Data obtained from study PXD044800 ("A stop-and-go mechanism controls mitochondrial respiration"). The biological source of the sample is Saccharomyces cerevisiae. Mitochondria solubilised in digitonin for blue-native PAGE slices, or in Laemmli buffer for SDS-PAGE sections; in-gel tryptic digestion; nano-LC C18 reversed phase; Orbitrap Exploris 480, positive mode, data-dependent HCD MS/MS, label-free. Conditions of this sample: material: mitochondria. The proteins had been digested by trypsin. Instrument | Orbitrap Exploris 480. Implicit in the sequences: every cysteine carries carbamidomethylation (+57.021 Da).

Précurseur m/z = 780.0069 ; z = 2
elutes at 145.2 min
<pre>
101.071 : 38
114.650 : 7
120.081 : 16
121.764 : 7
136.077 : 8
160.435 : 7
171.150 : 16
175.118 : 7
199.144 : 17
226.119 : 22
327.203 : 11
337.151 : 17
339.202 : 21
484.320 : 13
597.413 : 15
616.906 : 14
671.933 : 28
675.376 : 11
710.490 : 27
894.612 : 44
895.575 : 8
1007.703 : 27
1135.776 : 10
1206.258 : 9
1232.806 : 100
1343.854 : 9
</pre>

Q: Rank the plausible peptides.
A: VVQPQLLALLPIVR, very high

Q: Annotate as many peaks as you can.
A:
y11+ 1232.806
y8+ 894.612
imm(Q) 101.071
y6+ 710.490
y9+ 1007.703
int. QP 226.119
int. PQL 339.202
b2+ 199.144
a2+ 171.150
y5+ 597.413
y11++ 616.906
y4+ 484.320
b3+ 327.203
y12-NH3+ 1343.854
y1+ 175.118

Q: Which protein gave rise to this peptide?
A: Acyl-coenzyme A oxidase (POX1, P13711), residues 651 to 664.